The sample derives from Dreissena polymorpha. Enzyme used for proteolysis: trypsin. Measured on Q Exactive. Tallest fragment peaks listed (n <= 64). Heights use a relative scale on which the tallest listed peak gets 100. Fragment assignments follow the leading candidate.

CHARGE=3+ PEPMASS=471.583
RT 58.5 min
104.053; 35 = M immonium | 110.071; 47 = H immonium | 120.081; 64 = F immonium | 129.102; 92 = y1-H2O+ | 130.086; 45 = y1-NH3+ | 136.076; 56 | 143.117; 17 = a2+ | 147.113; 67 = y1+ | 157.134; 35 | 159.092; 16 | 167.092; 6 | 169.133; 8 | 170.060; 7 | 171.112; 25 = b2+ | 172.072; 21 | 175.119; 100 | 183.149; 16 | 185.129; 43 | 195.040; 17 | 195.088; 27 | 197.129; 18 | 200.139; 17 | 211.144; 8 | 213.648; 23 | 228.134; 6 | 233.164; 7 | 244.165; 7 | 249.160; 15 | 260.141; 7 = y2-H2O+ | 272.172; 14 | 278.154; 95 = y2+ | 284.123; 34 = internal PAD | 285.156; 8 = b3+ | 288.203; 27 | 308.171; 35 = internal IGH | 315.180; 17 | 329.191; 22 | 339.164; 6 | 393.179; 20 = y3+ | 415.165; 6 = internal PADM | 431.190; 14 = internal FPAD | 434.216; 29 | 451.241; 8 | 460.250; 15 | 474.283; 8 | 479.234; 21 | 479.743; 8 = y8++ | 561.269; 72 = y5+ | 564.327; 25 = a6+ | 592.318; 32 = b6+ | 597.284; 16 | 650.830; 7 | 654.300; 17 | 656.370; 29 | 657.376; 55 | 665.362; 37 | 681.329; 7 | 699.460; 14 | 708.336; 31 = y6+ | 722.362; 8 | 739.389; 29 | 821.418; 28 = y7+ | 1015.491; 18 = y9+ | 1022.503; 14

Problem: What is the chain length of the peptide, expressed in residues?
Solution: Residue count: 13.

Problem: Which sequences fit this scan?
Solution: IGNIGHLFPADMK, 99%